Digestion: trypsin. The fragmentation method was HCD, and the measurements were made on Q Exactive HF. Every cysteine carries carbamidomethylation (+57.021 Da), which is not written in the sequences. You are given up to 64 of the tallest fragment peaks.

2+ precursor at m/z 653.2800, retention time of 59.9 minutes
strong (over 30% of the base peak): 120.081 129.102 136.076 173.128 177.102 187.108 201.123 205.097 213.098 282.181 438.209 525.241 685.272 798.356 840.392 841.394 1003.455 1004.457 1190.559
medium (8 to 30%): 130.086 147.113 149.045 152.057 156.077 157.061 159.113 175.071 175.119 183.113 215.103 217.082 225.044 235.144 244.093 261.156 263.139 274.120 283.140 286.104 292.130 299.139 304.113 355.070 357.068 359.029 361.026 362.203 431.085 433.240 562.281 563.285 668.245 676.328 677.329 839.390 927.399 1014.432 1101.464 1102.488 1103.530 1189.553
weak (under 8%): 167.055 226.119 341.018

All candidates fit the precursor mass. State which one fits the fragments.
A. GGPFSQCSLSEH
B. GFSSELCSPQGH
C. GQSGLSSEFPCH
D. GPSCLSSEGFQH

Which one? B, GFSSELCSPQGH. Match counts for b and y ions: 1 for A, 11 for B, 1 for C and 1 for D.

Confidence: 99%
Assigned peaks: immonium F (120.081) | y(1) (156.077) | a(2) (177.102) | b(2) (205.097) | y(2) (213.098) | b(3)-H2O (274.120) | internal PQG (283.140) | internal SSE-H2O (286.104) | b(3) (292.130) | internal SSE (304.113) | y(4) (438.209) | y(5) (525.241) | y(6)-NH3 (668.245) | y(6) (685.272) | y(7) (798.356) | y(8) (927.399) | y(9) (1014.432) | y(10) (1101.464)